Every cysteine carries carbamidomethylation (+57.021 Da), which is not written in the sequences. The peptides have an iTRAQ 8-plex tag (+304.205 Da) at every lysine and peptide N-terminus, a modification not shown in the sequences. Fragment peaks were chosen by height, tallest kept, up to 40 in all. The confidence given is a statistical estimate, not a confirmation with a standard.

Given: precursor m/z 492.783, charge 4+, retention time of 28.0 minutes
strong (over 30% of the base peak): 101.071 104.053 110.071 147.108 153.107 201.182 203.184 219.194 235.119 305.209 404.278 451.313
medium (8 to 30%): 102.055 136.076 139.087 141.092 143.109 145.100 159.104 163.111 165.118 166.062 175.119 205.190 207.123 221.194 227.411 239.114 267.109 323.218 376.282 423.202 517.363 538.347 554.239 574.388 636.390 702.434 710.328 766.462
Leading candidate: VLGQPHHELDSK
ID confidence: firm, 99%
Chemical formula: C73[13C]14H142N24[15N]2O25 | Bonds covered: 7 of 11 | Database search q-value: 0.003 | Residues whose order the peaks leave open: P5-E8, L9-D10
Annotated peaks: 101.071 -> imm(Q); 102.055 -> imm(E); 110.071 -> imm(H); 305.209 -> tag ion; 376.282 -> a1; 404.278 -> b1; 451.313 -> y1; 517.363 -> b2; 538.347 -> y2; 574.388 -> b3; 702.434 -> b4; 766.462 -> y4

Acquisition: Sample source (organism): Capra hircus. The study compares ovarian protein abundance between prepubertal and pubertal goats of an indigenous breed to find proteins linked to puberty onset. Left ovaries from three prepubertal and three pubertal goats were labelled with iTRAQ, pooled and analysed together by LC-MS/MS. Experimental condition: strain: Anhui white goat; material: ovary; itraq mix: prepubertal and pubertal ovaries. Peptides were generated by digestion with trypsin. Measured on Q Exactive HF.